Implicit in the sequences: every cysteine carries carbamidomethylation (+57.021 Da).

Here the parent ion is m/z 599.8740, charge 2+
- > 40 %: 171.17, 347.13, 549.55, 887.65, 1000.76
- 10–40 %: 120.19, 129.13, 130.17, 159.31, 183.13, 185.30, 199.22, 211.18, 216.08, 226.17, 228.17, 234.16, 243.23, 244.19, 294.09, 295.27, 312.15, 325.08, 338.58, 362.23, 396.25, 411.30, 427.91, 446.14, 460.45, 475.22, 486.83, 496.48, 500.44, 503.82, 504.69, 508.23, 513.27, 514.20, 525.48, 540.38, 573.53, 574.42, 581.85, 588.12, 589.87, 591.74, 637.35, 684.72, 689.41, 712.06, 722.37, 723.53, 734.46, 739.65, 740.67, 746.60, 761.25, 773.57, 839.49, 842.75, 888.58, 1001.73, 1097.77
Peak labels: 234.16 y2; 347.13 y3; 460.45 y4; 573.53 y5; 773.57 y7; 887.65 y8; 1000.76 y9; 1097.77 y10; 549.55 y10++; 199.22 b2; 312.15 b3; 513.27 b5; 739.65 b7; 129.13 y1-H2O; 171.17 a2; 888.58 y8 iso1; 1001.73 y9 iso1
Putative peptide: TPLNSLLILSK
Confidence in the match: high, 99%
Modifications: none; Theoretical neutral mass: 1197.7333 Da; Bonds covered: 9 of 10

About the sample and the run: The origin of the sample is Methylorubrum extorquens PA1. Sample conditions: strain: PA1; material: bacterial cells. The digest was prepared with trypsin. The spectra come from Orbitrap Fusion, and fragmentation was by HCD. Fragment tolerance: 0.5 m/z.